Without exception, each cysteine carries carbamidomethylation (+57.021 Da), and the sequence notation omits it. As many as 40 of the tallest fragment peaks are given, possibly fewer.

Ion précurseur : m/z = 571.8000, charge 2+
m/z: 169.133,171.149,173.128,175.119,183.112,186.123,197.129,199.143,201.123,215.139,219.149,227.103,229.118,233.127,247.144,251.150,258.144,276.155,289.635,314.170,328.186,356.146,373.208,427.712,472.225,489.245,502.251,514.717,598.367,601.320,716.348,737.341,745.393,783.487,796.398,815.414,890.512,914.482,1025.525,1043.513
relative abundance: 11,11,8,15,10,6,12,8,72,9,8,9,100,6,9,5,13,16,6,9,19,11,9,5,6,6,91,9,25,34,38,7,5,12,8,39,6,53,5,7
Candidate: VEVVDVPEEK, 0.99
Modifications: none
Molecular formula: C50H83N11O19
Monoisotopic mass: 1141.5867 Da
Intensity explained: 74%
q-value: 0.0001
Organism: Aquifex aeolicus
Interpreted peaks:
276.155  y2
502.251  y4
601.320  y5
716.348  y6
815.414  y7
914.482  y8
229.118  b2
328.186  b3
258.144  y2-H2O
201.123  a2
169.133  internal VP-CO
171.149  internal VV-CO
197.129  internal VP
199.143  internal VV
227.103  internal PE
314.170  internal VVD
356.146  internal PEE

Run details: The sample derives from Aquifex aeolicus. Sample details: strain: VF5; material: cells; medium: SME mineral medium with thiosulfate under H2/CO2; time: late exponential phase; extract: total protein extract (5% SDS), S-Trap digestion. Digested with trypsin. Instrument and fragmentation method: Q Exactive, HCD.